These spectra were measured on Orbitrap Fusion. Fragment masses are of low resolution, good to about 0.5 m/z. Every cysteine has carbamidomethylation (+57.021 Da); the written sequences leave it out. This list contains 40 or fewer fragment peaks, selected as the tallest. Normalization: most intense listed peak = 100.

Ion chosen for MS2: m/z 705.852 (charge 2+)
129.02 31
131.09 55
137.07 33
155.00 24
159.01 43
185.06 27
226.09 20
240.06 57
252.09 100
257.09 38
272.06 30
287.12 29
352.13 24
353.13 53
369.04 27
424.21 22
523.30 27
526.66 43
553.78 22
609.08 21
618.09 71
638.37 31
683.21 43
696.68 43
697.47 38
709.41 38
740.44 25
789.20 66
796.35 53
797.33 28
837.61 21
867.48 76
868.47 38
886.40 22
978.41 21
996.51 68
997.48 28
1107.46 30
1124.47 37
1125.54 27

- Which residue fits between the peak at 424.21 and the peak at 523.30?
  gap=99.09; residue=valine (V); residue mass=99.07

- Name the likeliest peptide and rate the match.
  SAQQEASADVATPK[+8.0142] (confidence 99%)

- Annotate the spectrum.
  131.09 [a2], 137.07 [y1-H2O], 155.00 [y1], 159.01 [b2], 252.09 [y2], 287.12 [b3], 353.13 [y3], 424.21 [y4], 523.30 [y5], 553.78 [y11-H2O^2], 638.37 [y6], 696.68 [parent-H2O^2], 709.41 [y7], 796.35 [y8], 797.33 [y8 isotope], 867.48 [y9], 868.47 [y9 isotope], 978.41 [y10-H2O], 996.51 [y10], 997.48 [y10 isotope], 1124.47 [y11], 1125.54 [y11 isotope]

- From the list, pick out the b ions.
  b2 and b3.